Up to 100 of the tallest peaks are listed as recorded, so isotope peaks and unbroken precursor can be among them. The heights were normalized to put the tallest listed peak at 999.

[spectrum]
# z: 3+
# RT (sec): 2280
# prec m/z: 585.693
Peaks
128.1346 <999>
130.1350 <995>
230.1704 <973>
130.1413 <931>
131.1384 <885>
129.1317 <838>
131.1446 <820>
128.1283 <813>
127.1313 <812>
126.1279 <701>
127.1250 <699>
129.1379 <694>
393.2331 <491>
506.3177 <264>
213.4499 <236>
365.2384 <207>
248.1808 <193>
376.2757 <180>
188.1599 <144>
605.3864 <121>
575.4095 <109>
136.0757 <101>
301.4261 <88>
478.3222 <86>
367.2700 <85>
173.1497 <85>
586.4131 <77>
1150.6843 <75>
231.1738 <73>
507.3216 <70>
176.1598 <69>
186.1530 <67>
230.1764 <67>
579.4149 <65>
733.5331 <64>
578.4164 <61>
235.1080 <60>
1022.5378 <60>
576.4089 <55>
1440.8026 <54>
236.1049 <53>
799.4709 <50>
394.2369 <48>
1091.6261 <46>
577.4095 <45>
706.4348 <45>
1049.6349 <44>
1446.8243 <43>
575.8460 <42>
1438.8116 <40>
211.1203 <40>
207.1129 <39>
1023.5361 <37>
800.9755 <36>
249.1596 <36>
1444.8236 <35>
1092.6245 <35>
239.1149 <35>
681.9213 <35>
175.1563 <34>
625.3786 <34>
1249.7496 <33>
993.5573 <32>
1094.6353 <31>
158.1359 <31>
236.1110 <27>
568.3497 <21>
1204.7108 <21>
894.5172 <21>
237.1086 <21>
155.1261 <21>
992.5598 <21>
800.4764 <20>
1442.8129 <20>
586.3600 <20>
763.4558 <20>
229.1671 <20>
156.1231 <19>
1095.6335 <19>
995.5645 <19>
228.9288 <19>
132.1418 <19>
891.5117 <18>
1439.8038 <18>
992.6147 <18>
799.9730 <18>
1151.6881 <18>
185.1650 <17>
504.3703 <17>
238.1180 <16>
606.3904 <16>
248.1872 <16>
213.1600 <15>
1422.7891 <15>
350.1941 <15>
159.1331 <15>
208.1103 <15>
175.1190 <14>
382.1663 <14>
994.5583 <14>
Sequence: [TMT6plex]-YIVTGSGDK[TMT6plex]K[TMT6plex]
Conf.: secure
Modifications: a TMT 6/10/11-plex tag on the N-terminus, a TMT 6/10/11-plex tag on K9 and a TMT 6/10/11-plex tag on K10; Molecular formula: C71[13C]12H138N15[15N]3O22; Theoretical neutral mass: 1754.0547 Da; Matched intensity: 83%; Cleavages seen: 7 of 9; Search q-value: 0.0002; Observed mass: 1754.057 Da; Residues whose order the peaks leave open: S6-D8
What each peak is: 126.1279 (reporter ion) | 127.1250 (reporter ion) | 127.1313 (reporter ion) | 128.1283 (reporter ion) | 128.1346 (reporter ion) | 129.1317 (reporter ion) | 129.1379 (reporter ion) | 130.1350 (reporter ion) | 130.1413 (reporter ion) | 131.1384 (reporter ion) | 131.1446 (reporter ion) | 132.1418 (reporter ion M+1) | 136.0757 (Imm-Y) | 230.1704 (intact tag) | 231.1738 (intact tag M+1) | 365.2384 (a1) | 367.2700 (y2^2) | 376.2757 (y1) | 393.2331 (b1) | 394.2369 (b1 M+1) | 478.3222 (a2) | 506.3177 (b2) | 507.3216 (b2 M+1) | 575.8460 (y7^2) | 605.3864 (b3) | 606.3904 (b3 M+1) | 625.3786 (y8^2) | 681.9213 (y9^2) | 706.4348 (b4) | 733.5331 (y2) | 763.4558 (b5) | 992.6147 (y5) | 1022.5378 (b8) | 1023.5361 (b8 M+1) | 1049.6349 (y6) | 1150.6843 (y7) | 1151.6881 (y7 M+1) | 1249.7496 (y8)

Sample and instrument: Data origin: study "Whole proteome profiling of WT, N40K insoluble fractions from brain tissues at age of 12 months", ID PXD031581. Sample organism: Mus musculus. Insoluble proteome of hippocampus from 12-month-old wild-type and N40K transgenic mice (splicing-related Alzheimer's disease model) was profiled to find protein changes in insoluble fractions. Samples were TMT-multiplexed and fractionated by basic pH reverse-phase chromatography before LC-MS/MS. Hippocampus extracted with RIPA; insoluble pellet in 8 M urea/2% SDS, in-gel digestion, TMT labeling, basic pH RP-HPLC into 80 fractions, 2.5 h C18 nanoLC gradient, Q Exactive HF data-dependent MS/MS. Conditions of this sample: run type: fraction series; material: hippocampus; time: 12 months of age; extract: RIPA-insoluble fraction (8 M urea, 2% SDS); tmt mix: wild type and N40K transgenic; fraction: 25. The proteins had been digested by trypsin. Fragmentation: HCD; instrument: Q Exactive HF.